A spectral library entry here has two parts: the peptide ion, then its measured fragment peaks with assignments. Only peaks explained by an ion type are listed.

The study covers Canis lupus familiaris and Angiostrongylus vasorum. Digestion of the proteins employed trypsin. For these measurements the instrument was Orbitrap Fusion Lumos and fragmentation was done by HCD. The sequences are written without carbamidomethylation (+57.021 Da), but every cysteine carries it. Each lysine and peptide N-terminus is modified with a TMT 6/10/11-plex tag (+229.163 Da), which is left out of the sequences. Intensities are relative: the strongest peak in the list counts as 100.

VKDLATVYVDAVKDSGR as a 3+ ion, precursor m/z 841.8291
(1837.9869,8) [y15]
(1722.9490,13) [y14]
(1609.8679,5) [y13]
(1562.9138,32) [b10]
(1520.8164,5) [y12-H2O]
(1438.7833,17) [y11 iso1]
(1437.7810,11) [y11]
(1348.8201,12) [b8]
(1338.7169,43) [y10]
(1322.6921,7) [y10-NH3 iso1]
(1321.6940,7) [y10-NH3]
(1185.7606,12) [b7]
(1175.6619,58) [y9]
(1167.7456,7) [b7-H2O]
(1103.6572,46) [b14 2+ iso1]
(1103.1553,28) [b14 2+]
(1098.6233,14) [y16 2+ iso1]
(1098.1243,6) [y16 2+]
(1086.6885,15) [b6]
(1076.5854,30) [y8]
(1068.6749,10) [b6-H2O]
(1059.5582,8) [y8-NH3]
(1045.6385,5) [b13 2+]
(985.6412,20) [b5]
(961.5605,55) [y7]
(957.6475,5) [a5]
(944.5306,12) [y7-NH3]
(914.6083,13) [b4]
(890.5209,7) [y6]
(861.9816,15) [y14 2+]
(836.1590,17) [precursor-NH3 3+]
(835.8227,8) [precursor-H2O 3+]
(801.5211,34) [b3]
(791.4561,10) [y5]
(781.9619,27) [b10 2+]
(774.4269,9) [y5-NH3]
(769.9186,8) [y12 2+]
(724.4473,5) [b9 2+]
(686.4951,6) [b2]
(674.9149,25) [b8 2+]
(669.8616,9) [y10 2+]
(643.3968,19) [DAVK internal]
(593.3829,49) [b7 2+]
(584.3773,17) [b7-H2O 2+]
(572.3596,5) [VKD internal]
(543.8486,60) [b6 2+]
(534.8444,24) [b6-H2O 2+]
(493.3252,32) [b5 2+]
(481.2842,98) [y7 2+]
(473.2909,5) [KD internal]
(457.8061,26) [b4 2+]
(434.1986,12) [y4]
(401.2648,60) [b3 2+]
(396.2310,6) [y5 2+]
(329.2376,18) [b1]
(319.1718,100) [y3]
(301.2429,13) [a1]
(232.1400,8) [y2]
(230.1696,90) [intact tag]
(175.1183,17) [y1]
(136.0753,11) [imm(Y)]
Est. probability: 99%

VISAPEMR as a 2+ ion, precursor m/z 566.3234
(957.5266,6) [b7]
(826.4861,60) [b6]
(803.4065,55) [y7]
(798.4914,18) [a6]
(786.3810,3) [y7-NH3]
(697.4446,4) [b5]
(690.3229,20) [y6]
(603.2905,10) [y5]
(600.3908,66) [b4]
(586.2639,5) [y5-NH3]
(582.3808,14) [b4-H2O]
(572.3954,10) [a4]
(532.2540,10) [y4]
(529.3537,38) [b3]
(515.2274,32) [y4-NH3]
(511.3439,7) [b3-H2O]
(501.3602,3) [a3]
(442.3220,26) [b2]
(418.1732,3) [y3-NH3]
(358.1432,5) [PEM internal]
(329.2379,57) [b1]
(306.1587,100) [y2]
(301.2430,33) [a1]
(289.1323,20) [y2-NH3]
(230.1695,66) [intact tag]
(227.1021,13) [PE internal]
(199.1070,7) [PE-CO internal]
(175.1184,44) [y1]
(158.0919,8) [y1-NH3]
(112.0866,3) [imm(R-NH3)]
(104.0526,5) [imm(M)]
Est. probability: 99%